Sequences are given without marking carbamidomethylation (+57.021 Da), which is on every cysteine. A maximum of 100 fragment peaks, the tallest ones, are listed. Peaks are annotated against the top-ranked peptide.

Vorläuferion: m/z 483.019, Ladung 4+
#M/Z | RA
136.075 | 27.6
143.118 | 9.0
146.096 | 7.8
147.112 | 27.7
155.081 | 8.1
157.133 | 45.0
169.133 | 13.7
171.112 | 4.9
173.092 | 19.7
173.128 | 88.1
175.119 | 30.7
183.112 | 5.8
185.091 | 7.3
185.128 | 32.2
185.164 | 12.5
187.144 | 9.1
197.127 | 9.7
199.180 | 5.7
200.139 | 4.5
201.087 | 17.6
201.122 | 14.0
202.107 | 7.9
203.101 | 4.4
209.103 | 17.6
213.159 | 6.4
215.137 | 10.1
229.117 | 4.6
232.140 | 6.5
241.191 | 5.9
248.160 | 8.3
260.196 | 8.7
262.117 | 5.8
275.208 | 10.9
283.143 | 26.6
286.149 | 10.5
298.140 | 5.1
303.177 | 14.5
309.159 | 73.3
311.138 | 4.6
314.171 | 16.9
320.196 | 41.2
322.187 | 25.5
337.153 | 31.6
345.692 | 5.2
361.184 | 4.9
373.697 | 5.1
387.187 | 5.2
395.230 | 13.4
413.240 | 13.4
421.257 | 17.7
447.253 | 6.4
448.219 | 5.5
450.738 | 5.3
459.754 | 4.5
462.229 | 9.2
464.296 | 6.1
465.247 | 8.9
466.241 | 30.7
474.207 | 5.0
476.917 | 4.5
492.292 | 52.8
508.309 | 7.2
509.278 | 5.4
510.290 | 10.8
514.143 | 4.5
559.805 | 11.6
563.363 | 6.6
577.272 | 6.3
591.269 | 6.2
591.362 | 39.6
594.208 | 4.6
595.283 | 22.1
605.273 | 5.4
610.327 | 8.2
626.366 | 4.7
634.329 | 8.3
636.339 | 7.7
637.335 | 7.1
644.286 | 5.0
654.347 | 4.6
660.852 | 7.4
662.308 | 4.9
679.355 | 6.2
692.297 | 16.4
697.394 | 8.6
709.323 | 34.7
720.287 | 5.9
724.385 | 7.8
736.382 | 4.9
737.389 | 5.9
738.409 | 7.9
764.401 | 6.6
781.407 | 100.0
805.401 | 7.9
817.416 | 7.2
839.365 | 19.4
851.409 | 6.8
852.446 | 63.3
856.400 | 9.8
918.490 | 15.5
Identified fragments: 147.112 (y(1)) | 275.208 (y(2)) | 447.253 (y(4)) | 345.692 (y(6)^2) | 805.401 (y(7)) | 918.490 (y(8)) | 459.754 (y(8)^2) | 509.278 (y(9)^2) | 559.805 (y(10)^2) | 610.327 (y(11)^2) | 660.852 (y(12)^2) | 201.087 (b(2)) | 314.171 (b(3)) | 413.240 (b(4)) | 510.290 (b(5)) | 450.738 (y(8)-H2O^2) | 395.230 (b(4)-H2O) | 173.092 (a(2))
Suggested sequence: AEIVPVTTTVLDDKGDKK
Conf.: 0.99
Share of listed intensity explained: 14%; Bonds covered: 14 of 17; Protein: 3-ketoacyl-CoA thiolase A, peroxisomal (Acaa1a, Q921H8); Residues: 221-238; Organism: Mus musculus; Observed mass: 1928.047 Da
Probably mixed in: AHLVAVFNEYQR (3+), giving 175.119 (y(1)) | 209.103 (b(2)) | 303.177 (y(2)) | 322.187 (b(3)) | 421.257 (b(4)) | 466.241 (y(3)) | 492.292 (b(5)) | 591.362 (b(6)) | 595.283 (y(4)) | 709.323 (y(5))

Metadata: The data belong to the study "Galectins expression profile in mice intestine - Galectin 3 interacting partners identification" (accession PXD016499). The sample comes from Mus musculus. Recorded for this sample: strain: C57BL/6; material: jejunum enterocytes. The proteins underwent trypsin digestion. The experiment used HCD for fragmentation.